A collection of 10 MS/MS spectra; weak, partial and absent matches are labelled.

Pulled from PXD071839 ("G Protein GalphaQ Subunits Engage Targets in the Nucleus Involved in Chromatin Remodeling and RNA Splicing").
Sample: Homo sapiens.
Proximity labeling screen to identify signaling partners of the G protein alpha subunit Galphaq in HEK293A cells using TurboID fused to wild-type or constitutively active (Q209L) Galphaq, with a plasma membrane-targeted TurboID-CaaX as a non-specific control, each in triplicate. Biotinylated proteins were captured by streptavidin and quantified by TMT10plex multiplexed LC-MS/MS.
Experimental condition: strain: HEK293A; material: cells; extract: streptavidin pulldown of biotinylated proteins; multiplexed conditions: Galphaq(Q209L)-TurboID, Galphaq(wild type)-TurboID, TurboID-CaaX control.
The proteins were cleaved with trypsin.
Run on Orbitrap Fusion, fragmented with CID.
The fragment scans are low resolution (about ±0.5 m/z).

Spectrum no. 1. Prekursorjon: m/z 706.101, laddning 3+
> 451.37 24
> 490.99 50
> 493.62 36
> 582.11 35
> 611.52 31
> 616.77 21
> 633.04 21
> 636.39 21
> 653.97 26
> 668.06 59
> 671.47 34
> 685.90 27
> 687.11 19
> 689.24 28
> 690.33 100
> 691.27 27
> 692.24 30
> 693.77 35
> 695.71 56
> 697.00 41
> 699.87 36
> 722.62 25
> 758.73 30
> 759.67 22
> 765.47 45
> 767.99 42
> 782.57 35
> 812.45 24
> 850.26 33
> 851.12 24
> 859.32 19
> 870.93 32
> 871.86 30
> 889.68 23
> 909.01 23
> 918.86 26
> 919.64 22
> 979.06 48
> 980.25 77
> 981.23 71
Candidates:
- (tmtpro)-QK(tmtpro)DQIISLMK(tmtpro)	likely, 80%
Fragment assignments:
> 451.37 24 [y1]
> 490.99 50 [b3^2+]
> 493.62 36 [?]
> 582.11 35 [y2]
> 611.52 31 [b5^2+]
> 616.77 21 [?]
> 633.04 21 [?]
> 636.39 21 [?]
> 653.97 26 [?]
> 668.06 59 [b6^2+]
> 671.47 34 [?]
> 685.90 27 [?]
> 687.11 19 [?]
> 689.24 28 [?]
> 690.33 100 [?]
> 691.27 27 [?]
> 692.24 30 [?]
> 693.77 35 [?]
> 695.71 56 [?]
> 697.00 41 [?]
> 699.87 36 [?]
> 722.62 25 [?]
> 758.73 30 [?]
> 759.67 22 [?]
> 765.47 45 [?]
> 767.99 42 [b8^2+]
> 782.57 35 [y4]
> 812.45 24 [?]
> 850.26 33 [?]
> 851.12 24 [?]
> 859.32 19 [?]
> 870.93 32 [?]
> 871.86 30 [?]
> 889.68 23 [?]
> 909.01 23 [?]
> 918.86 26 [?]
> 919.64 22 [?]
> 979.06 48 [?]
> 980.25 77 [?]
> 981.23 71 [?]

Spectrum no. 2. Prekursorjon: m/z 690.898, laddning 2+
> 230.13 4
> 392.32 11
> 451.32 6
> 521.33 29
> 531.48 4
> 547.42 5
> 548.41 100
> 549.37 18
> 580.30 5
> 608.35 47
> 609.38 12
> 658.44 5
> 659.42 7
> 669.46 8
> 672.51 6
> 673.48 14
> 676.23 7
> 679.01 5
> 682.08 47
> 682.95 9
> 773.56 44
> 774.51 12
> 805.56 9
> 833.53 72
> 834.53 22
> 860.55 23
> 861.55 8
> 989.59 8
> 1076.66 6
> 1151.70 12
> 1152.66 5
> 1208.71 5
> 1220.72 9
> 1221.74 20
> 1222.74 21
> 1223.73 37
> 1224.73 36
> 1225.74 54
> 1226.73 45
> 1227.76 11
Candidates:
- (tmtpro)-SESPQPK(tmtpro)	probable, 95%
Modified residues: a TMTpro tag on the N-terminus and a TMTpro tag on K7
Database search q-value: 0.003
Protein: Guanine nucleotide-binding protein G(s) subunit alpha isoforms XLas (GNAS, Q5JWF2)
Fragment assignments:
> 230.13 4 [?]
> 392.32 11 [b1]
> 451.32 6 [y1]
> 521.33 29 [b2]
> 531.48 4 [y2-NH3]
> 547.42 5 [?]
> 548.41 100 [y2]
> 549.37 18 [y2 iso1]
> 580.30 5 [a3]
> 608.35 47 [b3]
> 609.38 12 [b3 iso1]
> 658.44 5 [y3-H2O]
> 659.42 7 [y3-NH3]
> 669.46 8 [?]
> 672.51 6 [?]
> 673.48 14 [?]
> 676.23 7 [?]
> 679.01 5 [?]
> 682.08 47 [parent-H2O^2+]
> 682.95 9 [?]
> 773.56 44 [y4]
> 774.51 12 [y4 iso1]
> 805.56 9 [a5]
> 833.53 72 [b5]
> 834.53 22 [b5 iso1]
> 860.55 23 [y5]
> 861.55 8 [y5 iso1]
> 989.59 8 [y6]
> 1076.66 6 [?]
> 1151.70 12 [?]
> 1152.66 5 [?]
> 1208.71 5 [?]
> 1220.72 9 [?]
> 1221.74 20 [?]
> 1222.74 21 [?]
> 1223.73 37 [?]
> 1224.73 36 [?]
> 1225.74 54 [?]
> 1226.73 45 [?]
> 1227.76 11 [?]

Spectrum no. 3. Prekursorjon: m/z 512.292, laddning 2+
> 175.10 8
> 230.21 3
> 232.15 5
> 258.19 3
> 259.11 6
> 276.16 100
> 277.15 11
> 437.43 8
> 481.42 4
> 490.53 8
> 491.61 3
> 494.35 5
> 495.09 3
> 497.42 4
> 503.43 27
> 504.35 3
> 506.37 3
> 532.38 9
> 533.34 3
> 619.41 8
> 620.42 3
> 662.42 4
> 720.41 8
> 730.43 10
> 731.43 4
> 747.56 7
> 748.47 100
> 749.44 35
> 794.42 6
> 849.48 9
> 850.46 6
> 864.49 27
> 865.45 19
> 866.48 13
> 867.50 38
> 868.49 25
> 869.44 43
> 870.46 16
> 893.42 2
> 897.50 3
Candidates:
- (tmtpro)-GGISETR	likely, 80%
Fragment assignments:
> 175.10 8 [y1]
> 230.21 3 [?]
> 232.15 5 [?]
> 258.19 3 [y2-H2O]
> 259.11 6 [y2-NH3]
> 276.16 100 [y2]
> 277.15 11 [?]
> 437.43 8 [?]
> 481.42 4 [?]
> 490.53 8 [?]
> 491.61 3 [?]
> 494.35 5 [?]
> 495.09 3 [?]
> 497.42 4 [?]
> 503.43 27 [parent-H2O^2+]
> 504.35 3 [?]
> 506.37 3 [?]
> 532.38 9 [b3]
> 533.34 3 [b3 iso1]
> 619.41 8 [b4]
> 620.42 3 [b4 iso1]
> 662.42 4 [y6]
> 720.41 8 [a5]
> 730.43 10 [b5-H2O]
> 731.43 4 [?]
> 747.56 7 [?]
> 748.47 100 [b5]
> 749.44 35 [b5 iso1]
> 794.42 6 [?]
> 849.48 9 [b6]
> 850.46 6 [b6 iso1]
> 864.49 27 [?]
> 865.45 19 [?]
> 866.48 13 [?]
> 867.50 38 [?]
> 868.49 25 [?]
> 869.44 43 [?]
> 870.46 16 [?]
> 893.42 2 [?]
> 897.50 3 [?]

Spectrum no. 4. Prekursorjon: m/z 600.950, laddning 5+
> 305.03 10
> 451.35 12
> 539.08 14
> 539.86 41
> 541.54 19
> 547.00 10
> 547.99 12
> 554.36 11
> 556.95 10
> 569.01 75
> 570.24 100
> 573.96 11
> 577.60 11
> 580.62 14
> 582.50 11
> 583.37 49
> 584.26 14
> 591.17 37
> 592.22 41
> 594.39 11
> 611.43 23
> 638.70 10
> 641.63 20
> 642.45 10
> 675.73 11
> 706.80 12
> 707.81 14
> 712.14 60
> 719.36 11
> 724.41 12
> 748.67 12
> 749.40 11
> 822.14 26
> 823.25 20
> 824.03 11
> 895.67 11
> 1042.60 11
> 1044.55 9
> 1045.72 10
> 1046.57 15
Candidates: none found

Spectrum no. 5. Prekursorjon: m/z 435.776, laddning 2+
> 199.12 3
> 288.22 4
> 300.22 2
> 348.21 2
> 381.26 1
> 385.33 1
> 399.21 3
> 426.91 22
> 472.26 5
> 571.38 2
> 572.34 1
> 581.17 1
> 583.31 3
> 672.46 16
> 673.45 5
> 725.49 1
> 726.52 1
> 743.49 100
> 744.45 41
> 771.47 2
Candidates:
- (ac)-ASVVLALR	possible, 55%
Fragment assignments:
> 199.12 3 [?]
> 288.22 4 [y2]
> 300.22 2 [b3]
> 348.21 2 [?]
> 381.26 1 [?]
> 385.33 1 [?]
> 399.21 3 [b4]
> 426.91 22 [parent-H2O^2+]
> 472.26 5 [y4]
> 571.38 2 [y5]
> 572.34 1 [?]
> 581.17 1 [?]
> 583.31 3 [b6]
> 672.46 16 [?]
> 673.45 5 [?]
> 725.49 1 [?]
> 726.52 1 [?]
> 743.49 100 [?]
> 744.45 41 [?]
> 771.47 2 [?]

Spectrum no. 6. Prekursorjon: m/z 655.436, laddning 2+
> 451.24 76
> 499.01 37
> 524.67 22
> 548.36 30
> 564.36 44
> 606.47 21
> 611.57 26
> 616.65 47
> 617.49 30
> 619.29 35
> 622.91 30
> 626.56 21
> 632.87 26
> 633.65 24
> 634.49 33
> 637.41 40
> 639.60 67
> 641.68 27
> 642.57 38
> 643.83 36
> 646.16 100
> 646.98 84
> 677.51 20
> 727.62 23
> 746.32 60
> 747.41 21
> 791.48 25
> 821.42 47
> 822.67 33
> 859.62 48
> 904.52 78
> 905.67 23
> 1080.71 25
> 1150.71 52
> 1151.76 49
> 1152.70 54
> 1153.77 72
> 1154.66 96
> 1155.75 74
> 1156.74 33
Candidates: unidentified

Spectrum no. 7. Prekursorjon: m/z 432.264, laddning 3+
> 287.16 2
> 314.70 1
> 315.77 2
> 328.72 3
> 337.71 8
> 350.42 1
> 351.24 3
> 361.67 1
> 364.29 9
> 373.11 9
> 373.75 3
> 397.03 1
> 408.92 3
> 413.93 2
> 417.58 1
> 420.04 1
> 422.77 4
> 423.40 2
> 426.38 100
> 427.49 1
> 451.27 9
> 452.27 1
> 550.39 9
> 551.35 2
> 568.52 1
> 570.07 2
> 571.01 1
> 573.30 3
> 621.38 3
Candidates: unassigned

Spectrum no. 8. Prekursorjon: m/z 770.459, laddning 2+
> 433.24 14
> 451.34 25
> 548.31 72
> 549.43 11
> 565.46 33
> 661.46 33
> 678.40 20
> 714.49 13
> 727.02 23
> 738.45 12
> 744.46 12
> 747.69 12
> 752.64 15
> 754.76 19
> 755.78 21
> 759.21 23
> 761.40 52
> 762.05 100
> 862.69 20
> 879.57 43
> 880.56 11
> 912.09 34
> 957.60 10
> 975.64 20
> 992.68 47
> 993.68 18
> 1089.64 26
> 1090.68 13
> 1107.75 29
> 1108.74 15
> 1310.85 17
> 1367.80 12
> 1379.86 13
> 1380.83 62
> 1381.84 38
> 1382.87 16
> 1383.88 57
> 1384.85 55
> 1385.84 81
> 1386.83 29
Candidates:
- (tmtpro)-QDINSLNK(tmtpro)	probable, 85%
Modified residues: a TMTpro tag on the N-terminus and a TMTpro tag on K8
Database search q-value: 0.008
Protein: Syntaxin-5 (STX5, Q13190)
Fragment assignments:
> 433.24 14 [b1]
> 451.34 25 [y1]
> 548.31 72 [b2]
> 549.43 11 [b2 iso1]
> 565.46 33 [y2]
> 661.46 33 [b3]
> 678.40 20 [y3]
> 714.49 13 [?]
> 727.02 23 [?]
> 738.45 12 [?]
> 744.46 12 [?]
> 747.69 12 [?]
> 752.64 15 [?]
> 754.76 19 [?]
> 755.78 21 [?]
> 759.21 23 [?]
> 761.40 52 [parent-H2O^2+]
> 762.05 100 [?]
> 862.69 20 [?]
> 879.57 43 [y5]
> 880.56 11 [y5 iso1]
> 912.09 34 [?]
> 957.60 10 [b6-H2O]
> 975.64 20 [b6]
> 992.68 47 [y6]
> 993.68 18 [y6 iso1]
> 1089.64 26 [b7]
> 1090.68 13 [?]
> 1107.75 29 [y7]
> 1108.74 15 [y7 iso1]
> 1310.85 17 [?]
> 1367.80 12 [?]
> 1379.86 13 [?]
> 1380.83 62 [?]
> 1381.84 38 [?]
> 1382.87 16 [?]
> 1383.88 57 [?]
> 1384.85 55 [?]
> 1385.84 81 [?]
> 1386.83 29 [?]

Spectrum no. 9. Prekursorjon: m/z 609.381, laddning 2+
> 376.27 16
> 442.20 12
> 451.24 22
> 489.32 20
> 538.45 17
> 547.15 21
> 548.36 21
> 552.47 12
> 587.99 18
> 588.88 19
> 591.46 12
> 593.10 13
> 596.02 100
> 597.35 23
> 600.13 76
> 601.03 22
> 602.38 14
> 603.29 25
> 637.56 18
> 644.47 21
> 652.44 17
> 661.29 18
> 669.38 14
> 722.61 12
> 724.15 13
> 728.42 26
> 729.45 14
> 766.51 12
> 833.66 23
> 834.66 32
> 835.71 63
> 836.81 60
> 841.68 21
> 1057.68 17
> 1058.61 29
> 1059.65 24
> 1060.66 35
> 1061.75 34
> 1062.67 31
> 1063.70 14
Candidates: no confident match

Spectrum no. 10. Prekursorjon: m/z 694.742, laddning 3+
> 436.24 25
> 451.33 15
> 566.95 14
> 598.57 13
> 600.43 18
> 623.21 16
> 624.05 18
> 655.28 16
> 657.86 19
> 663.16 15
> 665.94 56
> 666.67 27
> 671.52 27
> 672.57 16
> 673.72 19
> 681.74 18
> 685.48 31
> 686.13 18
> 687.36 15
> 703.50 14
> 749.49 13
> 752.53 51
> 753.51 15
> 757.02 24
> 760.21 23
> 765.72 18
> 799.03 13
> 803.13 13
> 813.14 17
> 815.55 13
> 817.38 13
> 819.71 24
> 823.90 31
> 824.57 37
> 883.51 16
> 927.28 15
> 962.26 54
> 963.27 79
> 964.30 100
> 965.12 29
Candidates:
- (tmtpro)-MPK(tmtpro)FSMPGFK(tmtpro)	probable, 90%
Modified residues: a TMTpro tag on the N-terminus, a TMTpro tag on K3 and a TMTpro tag on K10
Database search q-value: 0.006
Protein: Neuroblast differentiation-associated protein AHNAK (AHNAK, Q09666)
Fragment assignments:
> 436.24 25 [b1]
> 451.33 15 [y1]
> 566.95 14 [?]
> 598.57 13 [?]
> 600.43 18 [b5^2+]
> 623.21 16 [?]
> 624.05 18 [?]
> 655.28 16 [y3]
> 657.86 19 [?]
> 663.16 15 [?]
> 665.94 56 [b6^2+]
> 666.67 27 [?]
> 671.52 27 [?]
> 672.57 16 [?]
> 673.72 19 [?]
> 681.74 18 [?]
> 685.48 31 [?]
> 686.13 18 [?]
> 687.36 15 [?]
> 703.50 14 [?]
> 749.49 13 [?]
> 752.53 51 [y4]
> 753.51 15 [y4 iso1]
> 757.02 24 [?]
> 760.21 23 [?]
> 765.72 18 [?]
> 799.03 13 [?]
> 803.13 13 [?]
> 813.14 17 [?]
> 815.55 13 [?]
> 817.38 13 [?]
> 819.71 24 [?]
> 823.90 31 [y9^2+]
> 824.57 37 [?]
> 883.51 16 [y5]
> 927.28 15 [?]
> 962.26 54 [?]
> 963.27 79 [?]
> 964.30 100 [?]
> 965.12 29 [?]